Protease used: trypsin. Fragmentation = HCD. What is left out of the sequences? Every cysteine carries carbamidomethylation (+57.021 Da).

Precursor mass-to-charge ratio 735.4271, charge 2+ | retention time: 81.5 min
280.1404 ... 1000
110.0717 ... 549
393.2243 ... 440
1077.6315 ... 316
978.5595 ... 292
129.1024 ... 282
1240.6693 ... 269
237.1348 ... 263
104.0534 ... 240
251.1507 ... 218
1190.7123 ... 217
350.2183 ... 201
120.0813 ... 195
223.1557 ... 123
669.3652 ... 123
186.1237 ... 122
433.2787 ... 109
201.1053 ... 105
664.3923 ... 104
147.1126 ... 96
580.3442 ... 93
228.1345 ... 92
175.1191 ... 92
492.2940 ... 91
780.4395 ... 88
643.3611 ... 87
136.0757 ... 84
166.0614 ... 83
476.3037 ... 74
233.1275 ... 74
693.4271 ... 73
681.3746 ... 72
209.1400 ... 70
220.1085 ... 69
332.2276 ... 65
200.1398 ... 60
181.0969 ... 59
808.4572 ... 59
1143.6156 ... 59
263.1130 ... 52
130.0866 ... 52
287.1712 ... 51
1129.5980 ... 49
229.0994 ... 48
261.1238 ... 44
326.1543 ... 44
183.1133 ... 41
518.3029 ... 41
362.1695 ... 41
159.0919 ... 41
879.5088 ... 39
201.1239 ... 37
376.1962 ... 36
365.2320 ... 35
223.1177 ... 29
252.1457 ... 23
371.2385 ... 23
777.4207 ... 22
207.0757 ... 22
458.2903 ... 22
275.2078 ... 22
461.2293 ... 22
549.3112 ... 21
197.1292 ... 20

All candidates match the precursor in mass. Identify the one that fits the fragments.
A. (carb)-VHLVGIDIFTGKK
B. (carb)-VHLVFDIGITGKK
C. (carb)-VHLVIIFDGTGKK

Best fit: A

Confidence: 99%
Identified fragments: 147.1126 y1, 275.2078 y2, 332.2276 y3, 433.2787 y4, 580.3442 y5, 693.4271 y6, 808.4572 y7, 978.5595 y9, 1077.6315 y10, 1190.7123 y11, 664.3923 y12 2+, 280.1404 b2, 393.2243 b3, 492.2940 b4, 549.3112 b5, 777.4207 b7, 129.1024 y1-H2O, 130.0866 y1-NH3, 252.1457 a2, 365.2320 a3, 186.1237 internal GK, 223.1557 internal HL-CO, 251.1507 internal HL, 287.1712 internal TGK, 350.2183 internal HLV, 110.0717 Imm-H, 120.0813 Imm-F